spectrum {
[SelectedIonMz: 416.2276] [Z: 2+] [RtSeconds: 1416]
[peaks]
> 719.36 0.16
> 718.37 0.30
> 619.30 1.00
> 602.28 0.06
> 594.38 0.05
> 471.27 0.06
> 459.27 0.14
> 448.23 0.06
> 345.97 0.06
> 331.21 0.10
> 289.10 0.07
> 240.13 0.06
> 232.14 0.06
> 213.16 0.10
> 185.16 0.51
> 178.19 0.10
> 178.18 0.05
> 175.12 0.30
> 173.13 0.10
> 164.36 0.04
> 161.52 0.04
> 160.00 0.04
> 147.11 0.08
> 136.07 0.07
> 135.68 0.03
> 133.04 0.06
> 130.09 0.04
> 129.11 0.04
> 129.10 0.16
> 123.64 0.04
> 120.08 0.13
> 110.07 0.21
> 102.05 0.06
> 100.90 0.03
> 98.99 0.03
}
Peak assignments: 175.12 -> y(1) +R, 232.14 -> y(2) +G, 331.21 -> y(3) +V, 459.27 -> y(4) +Q, 619.30 -> y(5) +C(cam), 718.37 -> y(6) +V, 213.16 -> b(2) +IV, 602.28 -> y(5)-NH3, 185.16 -> a(2), 289.10 -> internal-C(cam)Q, 129.11 -> imm R, 133.04 -> imm C(cam)
Proposed sequence: IVC(cam)QVGR - confident, 99%
Formula: C34H62N12O10S
Calculated monoisotopic mass: 830.4433 Da
Share of listed intensity explained: 62%
Order not shown by the fragments: none

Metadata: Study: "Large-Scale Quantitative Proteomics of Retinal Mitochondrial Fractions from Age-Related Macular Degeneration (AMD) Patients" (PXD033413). The sample is from Homo sapiens. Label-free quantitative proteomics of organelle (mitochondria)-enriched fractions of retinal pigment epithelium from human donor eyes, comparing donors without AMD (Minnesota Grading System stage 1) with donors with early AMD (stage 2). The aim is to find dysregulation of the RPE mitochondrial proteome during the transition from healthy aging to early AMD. Digestion enzyme: trypsin. Instrument = Orbitrap Fusion Lumos.